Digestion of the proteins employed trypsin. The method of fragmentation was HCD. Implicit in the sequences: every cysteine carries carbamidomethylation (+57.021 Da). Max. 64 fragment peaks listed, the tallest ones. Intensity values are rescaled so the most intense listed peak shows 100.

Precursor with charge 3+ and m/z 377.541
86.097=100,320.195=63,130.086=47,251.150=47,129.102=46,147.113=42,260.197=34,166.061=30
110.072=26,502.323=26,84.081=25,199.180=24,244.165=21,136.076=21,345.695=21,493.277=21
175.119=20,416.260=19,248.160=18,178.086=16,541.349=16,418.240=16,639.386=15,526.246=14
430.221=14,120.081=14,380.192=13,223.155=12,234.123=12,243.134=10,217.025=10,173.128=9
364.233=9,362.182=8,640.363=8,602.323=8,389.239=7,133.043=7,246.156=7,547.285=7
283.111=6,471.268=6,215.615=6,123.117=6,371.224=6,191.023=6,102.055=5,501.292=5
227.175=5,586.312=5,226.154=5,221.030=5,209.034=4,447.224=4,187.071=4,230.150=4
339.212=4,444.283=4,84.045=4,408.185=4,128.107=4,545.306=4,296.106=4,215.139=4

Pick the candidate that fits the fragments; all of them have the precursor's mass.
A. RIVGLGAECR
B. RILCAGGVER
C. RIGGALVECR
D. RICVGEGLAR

Answer D: RICVGEGLAR.

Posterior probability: 0.99
Annotation:
  84.045 imm. E-H2O
  86.097 imm. L/I
  102.055 imm. E
  133.043 imm. C(cam)
  175.119 y1
  215.615 b3²⁺
  246.156 y2
  416.260 y4
  430.221 b3
  545.306 y5
  586.312 b5
  602.323 y6